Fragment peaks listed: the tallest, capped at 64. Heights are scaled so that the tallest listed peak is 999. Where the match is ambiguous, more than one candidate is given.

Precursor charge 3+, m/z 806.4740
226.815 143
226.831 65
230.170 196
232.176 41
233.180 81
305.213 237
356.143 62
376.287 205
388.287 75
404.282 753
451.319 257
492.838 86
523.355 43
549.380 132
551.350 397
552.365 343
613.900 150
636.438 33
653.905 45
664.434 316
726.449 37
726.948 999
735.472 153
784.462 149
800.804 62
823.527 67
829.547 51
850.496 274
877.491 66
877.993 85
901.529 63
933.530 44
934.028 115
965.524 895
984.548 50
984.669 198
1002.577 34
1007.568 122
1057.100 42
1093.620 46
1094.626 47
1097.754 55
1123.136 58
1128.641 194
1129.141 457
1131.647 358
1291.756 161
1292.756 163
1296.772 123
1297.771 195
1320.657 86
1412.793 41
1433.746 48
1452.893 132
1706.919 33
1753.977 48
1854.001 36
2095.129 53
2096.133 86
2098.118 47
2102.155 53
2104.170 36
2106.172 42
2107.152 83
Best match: (tmtpro)-VFLADDPEEIK(tmtpro)TK(tmtpro) (secure)
Mods: a TMTpro tag on the N-terminus, a TMTpro tag on K11 and a TMTpro tag on K13 | Calculated monoisotopic mass: 2416.4035 Da | Mass error: -1.4 ppm | Explained intensity: 67% | Cleavages seen: 11 of 12 | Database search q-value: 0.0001 | Source protein: Putative pseudouridylate synthase (Bd3264, Q6MIA3) | Position in protein: 218-230 | Organism: Bdellovibrio bacteriovorus | Measured neutral mass: 2416.400 Da
Peak assignments:
226.815 143 ?
226.831 65 ?
230.170 196 ?
232.176 41 ?
233.180 81 ?
305.213 237 cleaved tag
356.143 62 internal-PEE
376.287 205 a1
388.287 75 ?
404.282 753 b1
451.319 257 y1
492.838 86 y3^2
523.355 43 a2
549.380 132 y4^2
551.350 397 b2
552.365 343 y2
613.900 150 y5^2
636.438 33 a3
653.905 45 ?
664.434 316 b3
726.449 37 ?
726.948 999 y7^2
735.472 153 b4
784.462 149 y8^2
800.804 62 parent-17^3
823.527 67 ?
829.547 51 ?
850.496 274 b5
877.491 66 y10^2
877.993 85 y10^2 M+1
901.529 63 internal-PEEIK(tmtpro)
933.530 44 b11^2
934.028 115 y11^2
965.524 895 b6
984.548 50 ?
984.669 198 y3
1002.577 34 internal-PEEIK(tmtpro)T
1007.568 122 y12^2
1057.100 42 ?
1093.620 46 ?
1094.626 47 ?
1097.754 55 y4
1123.136 58 ?
1128.641 194 ?
1129.141 457 ?
1131.647 358 ?
1291.756 161 ?
1292.756 163 ?
1296.772 123 ?
1297.771 195 ?
1320.657 86 b9
1412.793 41 ?
1433.746 48 b10
1452.893 132 y7
1706.919 33 ?
1753.977 48 y10
1854.001 36 ?
2095.129 53 ?
2096.133 86 ?
2098.118 47 ?
2102.155 53 ?
2104.170 36 ?
2106.172 42 ?
2107.152 83 ?

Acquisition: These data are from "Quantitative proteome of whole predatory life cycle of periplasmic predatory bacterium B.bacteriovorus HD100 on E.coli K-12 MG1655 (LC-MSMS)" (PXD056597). The sample material stems from Bdellovibrio bacteriovorus HD100. The study measures the proteome of the predatory bacterium Bdellovibrio bacteriovorus HD100 across its whole predatory life cycle on Escherichia coli K-12 MG1655 prey, sampling from 15 min to 7 h after mixing, plus attack-phase predator and prey-only controls. Each biological replicate (five in total) was TMTpro 18-plex labelled with a pooled reference, then fractionated at high pH before LC-MS/MS. Conditions of this sample: strain: HD100 and K-12 MG1655; material: cell pellet; genotype: wild type; medium: Ca/HEPES buffer. Digest: trypsin. Analysis was carried out on Orbitrap Fusion Lumos.